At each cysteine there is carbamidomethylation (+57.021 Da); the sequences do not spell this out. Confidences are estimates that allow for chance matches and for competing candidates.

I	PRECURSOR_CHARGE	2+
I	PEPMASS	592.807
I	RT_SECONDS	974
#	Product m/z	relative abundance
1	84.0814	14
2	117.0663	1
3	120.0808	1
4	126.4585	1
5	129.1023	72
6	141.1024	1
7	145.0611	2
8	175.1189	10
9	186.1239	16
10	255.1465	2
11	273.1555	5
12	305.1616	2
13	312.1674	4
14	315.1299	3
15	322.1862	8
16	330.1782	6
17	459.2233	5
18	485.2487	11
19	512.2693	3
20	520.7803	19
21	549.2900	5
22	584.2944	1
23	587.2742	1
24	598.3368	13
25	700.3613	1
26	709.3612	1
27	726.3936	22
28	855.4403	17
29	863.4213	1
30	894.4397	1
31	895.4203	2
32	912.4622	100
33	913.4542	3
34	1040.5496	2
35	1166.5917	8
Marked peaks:
| m/z | ion |
|---|---|
| 175.1189 | y1+ |
| 322.1862 | y2+ |
| 485.2487 | y3+ |
| 598.3368 | y4+ |
| 726.3936 | y5+ |
| 855.4403 | y6+ |
| 912.4622 | y7+ |
| 1040.5496 | y8+ |
| 520.7803 | y8++ |
| 549.2900 | y9++ |
| 145.0611 | b2+ |
| 273.1555 | b3+ |
| 330.1782 | b4+ |
| 459.2233 | b5+ |
| 587.2742 | b6+ |
| 700.3613 | b7+ |
| 863.4213 | b8+ |
| 305.1616 | y2-NH3+ |
| 709.3612 | y5-NH3+ |
| 894.4397 | y7-H2O+ |
| 895.4203 | y7-NH3+ |
| 512.2693 | y8-NH3++ |
| 255.1465 | b3-H2O+ |
| 312.1674 | b4-H2O+ |
| 117.0663 | a2+ |
| 584.2944 | p-NH3++ |
| 186.1239 | GK internal |
| 315.1299 | GEQ internal |
| 84.0814 | K-NH3 immonium |
| 120.0808 | F immonium |
Top hit: SGKGEQLYFR - near certain, 99%
Modified residues: none | Calculated mass: 1183.5986 Da | Explained intensity: 77% | Bonds covered: 9 of 9 | From protein: Peptide N-acetyl-beta-D-glucosaminyl asparaginase amidase A N-terminal domain-containing protein (SMACR_08359, A0A8S8ZKQ0) | Position in protein: 726-735 | Precursor neutral mass: 1183.599 Da | Residues whose order the peaks leave open: none

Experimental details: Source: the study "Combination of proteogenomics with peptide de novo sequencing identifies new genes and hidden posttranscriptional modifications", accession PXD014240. The material is from Sordaria macrospora. Recorded for this sample: strain: R19027 (wild type); genotype: wild type; genome: PRJNA391581; material: mycelium; time: 7 days; medium: BMM liquid medium; method: trypsin digestion, pH 8. Digestion of the proteins employed trypsin.